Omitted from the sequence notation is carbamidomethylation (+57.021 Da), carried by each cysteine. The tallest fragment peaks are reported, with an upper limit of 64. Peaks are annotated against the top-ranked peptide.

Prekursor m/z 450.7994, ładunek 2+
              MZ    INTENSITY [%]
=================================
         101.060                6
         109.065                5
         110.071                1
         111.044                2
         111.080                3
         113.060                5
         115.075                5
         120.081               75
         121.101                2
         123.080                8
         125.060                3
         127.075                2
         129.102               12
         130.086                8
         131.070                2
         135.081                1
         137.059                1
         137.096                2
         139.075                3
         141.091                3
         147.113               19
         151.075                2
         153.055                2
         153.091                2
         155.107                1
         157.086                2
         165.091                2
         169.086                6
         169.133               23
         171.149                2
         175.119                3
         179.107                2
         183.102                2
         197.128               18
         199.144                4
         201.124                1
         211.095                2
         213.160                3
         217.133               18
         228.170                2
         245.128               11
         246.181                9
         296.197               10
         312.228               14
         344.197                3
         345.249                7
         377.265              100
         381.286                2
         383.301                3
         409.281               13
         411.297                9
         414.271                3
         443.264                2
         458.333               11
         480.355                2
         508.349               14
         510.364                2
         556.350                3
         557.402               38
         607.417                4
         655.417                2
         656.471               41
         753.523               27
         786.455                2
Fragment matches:
immonium F	120.081
y1-H2O+	129.102
y1-NH3+	130.086
y1+	147.113
PV-CO internal	169.133
VV-CO internal	171.149
PV internal	197.128
VV internal	199.144
VL internal	213.160
a2+	217.133
y2-H2O+	228.170
b2+	245.128
y2+	246.181
PVV internal	296.197
VVL internal	312.228
b3+	344.197
y3+	345.249
y7++	377.265
PVVL internal	409.281
VVLV internal	411.297
b4+	443.264
y4+	458.333
PVVLV internal	508.349
b5+	556.350
y5+	557.402
PVVLVV internal	607.417
b6+	655.417
y6+	656.471
y7+	753.523
Possible peptides:
1) FPVVLVVK, probability 0.99
Modified residues: none
Monoisotopic mass: 899.5844 Da
Precursor mass error: -0.2 ppm
Bonds covered: 7 of 7
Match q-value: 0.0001
Source protein: Z1 domain-containing protein (OHA16_21205, A0ABZ1U3W6)
Taxon: Kitasatospora purpeofusca
Precursor neutral mass: 899.584 Da

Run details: Enzyme used for proteolysis: trypsin. How were the spectra acquired? On Orbitrap Exploris 480, using HCD.